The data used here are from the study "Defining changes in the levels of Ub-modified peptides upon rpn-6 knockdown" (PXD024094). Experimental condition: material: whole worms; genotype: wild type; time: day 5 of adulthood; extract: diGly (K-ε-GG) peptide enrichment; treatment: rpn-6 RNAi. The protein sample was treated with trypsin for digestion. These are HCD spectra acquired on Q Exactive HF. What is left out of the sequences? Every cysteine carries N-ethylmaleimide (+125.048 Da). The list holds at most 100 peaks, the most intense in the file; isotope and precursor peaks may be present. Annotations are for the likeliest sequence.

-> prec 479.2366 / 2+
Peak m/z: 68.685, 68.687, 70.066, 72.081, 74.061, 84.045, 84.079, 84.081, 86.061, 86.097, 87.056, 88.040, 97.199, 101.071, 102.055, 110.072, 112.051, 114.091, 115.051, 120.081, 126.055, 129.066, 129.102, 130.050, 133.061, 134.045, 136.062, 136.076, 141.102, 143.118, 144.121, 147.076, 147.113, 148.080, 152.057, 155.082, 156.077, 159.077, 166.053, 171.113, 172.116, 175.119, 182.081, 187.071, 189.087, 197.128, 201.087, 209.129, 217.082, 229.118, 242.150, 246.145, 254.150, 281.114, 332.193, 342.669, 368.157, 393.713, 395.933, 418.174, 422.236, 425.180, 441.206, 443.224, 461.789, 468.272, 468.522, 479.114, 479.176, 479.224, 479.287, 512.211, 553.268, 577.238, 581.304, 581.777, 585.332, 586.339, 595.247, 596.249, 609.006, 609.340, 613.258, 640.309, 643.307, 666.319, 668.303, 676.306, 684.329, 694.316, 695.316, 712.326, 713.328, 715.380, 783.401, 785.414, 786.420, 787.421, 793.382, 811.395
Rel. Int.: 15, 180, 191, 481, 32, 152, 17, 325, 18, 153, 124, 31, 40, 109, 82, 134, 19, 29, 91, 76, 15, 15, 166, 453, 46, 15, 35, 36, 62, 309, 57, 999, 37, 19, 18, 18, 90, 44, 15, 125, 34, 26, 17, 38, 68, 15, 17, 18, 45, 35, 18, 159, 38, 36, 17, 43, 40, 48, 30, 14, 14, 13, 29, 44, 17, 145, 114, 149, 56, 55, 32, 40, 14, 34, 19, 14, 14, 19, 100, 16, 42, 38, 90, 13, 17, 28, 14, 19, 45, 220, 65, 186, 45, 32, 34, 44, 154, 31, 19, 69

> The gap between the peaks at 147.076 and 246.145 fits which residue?
Peak-to-peak difference 99.069; matches valine (V), residue mass 99.068.

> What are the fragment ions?
72.081 Imm-V
74.061 a1
84.045 Imm-E-H2O
101.071 Imm-Q
102.055 Imm-E
110.072 Imm-H
129.066 y1-H2O
130.050 y1-NH3
147.076 y1
148.080 y1 13C
189.087 int. ST
229.118 y2-NH3
246.145 y2
368.157 b3
425.180 b4
512.211 b5
595.247 b6-H2O
596.249 b6-H2O 13C
613.258 b6
684.329 a7
694.316 b7-H2O
695.316 b7-H2O 13C
712.326 b7
713.328 b7 13C
783.401 a8
793.382 b8-H2O
811.395 b8

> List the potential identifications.
TEHGSTVVQ [high]

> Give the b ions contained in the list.
b3, b4, b5, b6, b7 and b8.